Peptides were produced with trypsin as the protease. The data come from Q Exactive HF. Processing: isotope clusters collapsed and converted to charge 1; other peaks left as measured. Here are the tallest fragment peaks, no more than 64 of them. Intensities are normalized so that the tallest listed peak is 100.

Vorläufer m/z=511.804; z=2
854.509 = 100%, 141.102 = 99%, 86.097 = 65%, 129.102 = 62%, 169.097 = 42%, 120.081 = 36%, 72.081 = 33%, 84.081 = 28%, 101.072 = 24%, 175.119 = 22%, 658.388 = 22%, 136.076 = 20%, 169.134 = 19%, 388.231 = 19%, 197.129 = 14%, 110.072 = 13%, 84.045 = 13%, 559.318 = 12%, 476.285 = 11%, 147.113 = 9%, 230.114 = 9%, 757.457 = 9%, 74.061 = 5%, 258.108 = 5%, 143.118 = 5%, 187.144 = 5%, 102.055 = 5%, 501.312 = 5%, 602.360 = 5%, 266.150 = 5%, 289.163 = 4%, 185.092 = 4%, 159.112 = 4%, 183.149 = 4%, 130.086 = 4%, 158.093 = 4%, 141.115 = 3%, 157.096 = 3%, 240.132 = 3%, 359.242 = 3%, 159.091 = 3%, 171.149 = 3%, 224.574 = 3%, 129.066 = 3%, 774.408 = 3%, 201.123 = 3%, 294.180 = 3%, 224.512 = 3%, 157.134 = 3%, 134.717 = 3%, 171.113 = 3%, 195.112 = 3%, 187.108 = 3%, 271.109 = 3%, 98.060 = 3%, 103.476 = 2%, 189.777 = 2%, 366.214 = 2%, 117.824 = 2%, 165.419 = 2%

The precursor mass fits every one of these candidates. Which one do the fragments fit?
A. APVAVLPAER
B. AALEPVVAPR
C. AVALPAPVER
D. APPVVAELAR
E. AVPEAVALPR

D, namely APPVVAELAR.

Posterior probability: 99%
Labelled peaks:
72.081,immonium V
84.045,immonium E-H2O
86.097,immonium L/I
102.055,immonium E
141.102,a(2)+
143.118,internal-VA-CO
158.093,y(1)-NH3+
169.097,b(2)+
169.134,internal-PV-CO
171.113,internal-VA
175.119,y(1)+
195.112,internal-PP
197.129,internal-PV
266.150,b(3)+
294.180,internal-PPV
359.242,y(3)+
476.285,y(9)++
559.318,y(5)+
658.388,y(6)+
757.457,y(7)+
854.509,y(8)+